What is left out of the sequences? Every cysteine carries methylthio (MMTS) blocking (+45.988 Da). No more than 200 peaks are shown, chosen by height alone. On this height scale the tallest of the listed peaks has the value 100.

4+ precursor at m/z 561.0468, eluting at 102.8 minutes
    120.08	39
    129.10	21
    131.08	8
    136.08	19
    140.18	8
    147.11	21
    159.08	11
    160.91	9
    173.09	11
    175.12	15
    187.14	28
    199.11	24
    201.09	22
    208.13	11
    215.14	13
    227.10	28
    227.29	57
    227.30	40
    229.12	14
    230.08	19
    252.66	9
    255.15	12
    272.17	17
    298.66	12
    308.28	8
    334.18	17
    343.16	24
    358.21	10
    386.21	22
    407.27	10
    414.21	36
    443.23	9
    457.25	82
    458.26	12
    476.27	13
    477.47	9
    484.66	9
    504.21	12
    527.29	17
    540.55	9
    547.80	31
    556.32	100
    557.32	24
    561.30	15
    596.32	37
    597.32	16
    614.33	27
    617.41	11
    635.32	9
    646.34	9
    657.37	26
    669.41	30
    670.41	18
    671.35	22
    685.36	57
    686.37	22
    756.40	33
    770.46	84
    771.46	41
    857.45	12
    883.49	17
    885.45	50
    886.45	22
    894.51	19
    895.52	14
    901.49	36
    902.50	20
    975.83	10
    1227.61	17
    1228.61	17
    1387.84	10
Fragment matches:
- internal SA-CO, 131.08
- internal SA, 159.08
- internal AE-CO, 173.09
- y1, 175.12
- internal TI-CO, 187.14
- internal AE, 201.09
- internal TI, 215.14
- internal ID, 229.12
- internal DN, 230.08
- y2-NH3, 255.15
- y2, 272.17
- b6-H2O++, 298.66
- b7-H2O++, 334.18
- internal IDN, 343.16
- y3, 386.21
- b4, 414.21
- b9++, 443.23
- y4, 457.25
- y4 isotope, 458.26
- b5, 527.29
- y5, 556.32
- y5 isotope, 557.32
- b6-H2O, 596.32
- b6-H2O isotope, 597.32
- b6, 614.33
- a7, 657.37
- y6, 669.41
- y6 isotope, 670.41
- b7, 685.36
- b7 isotope, 686.37
- b8, 756.40
- y7, 770.46
- y7 isotope, 771.46
- a9, 857.45
- y8-H2O, 883.49
- b9, 885.45
- b9 isotope, 886.45
- y8, 901.49
- y8 isotope, 902.50
- b12, 1227.61
- b12 isotope, 1228.61
Top candidate: RAGELSAAEIDNLMTIVANPR, 0.99
Calculated monoisotopic mass: 2240.1583 Da | Mass error: -0.1 ppm | Bond coverage: 15 of 20 | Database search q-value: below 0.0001 | Observed mass: 2240.158 Da | Stretches of unproven order: R1-E4, I10-N12

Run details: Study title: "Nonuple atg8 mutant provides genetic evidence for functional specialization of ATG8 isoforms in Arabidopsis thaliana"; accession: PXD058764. Sample source (organism): Arabidopsis thaliana. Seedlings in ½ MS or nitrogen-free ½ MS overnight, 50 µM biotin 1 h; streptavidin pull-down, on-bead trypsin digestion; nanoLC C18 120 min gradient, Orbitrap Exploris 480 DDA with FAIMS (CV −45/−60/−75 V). Experimental condition: strain: Col-0; material: seedlings, 7-day-old; extract: streptavidin pull-down of biotinylated proteins, on-bead trypsin digest. Proteolysis: trypsin. Tandem mass spectra were obtained on Orbitrap Exploris 480 by means of HCD fragmentation.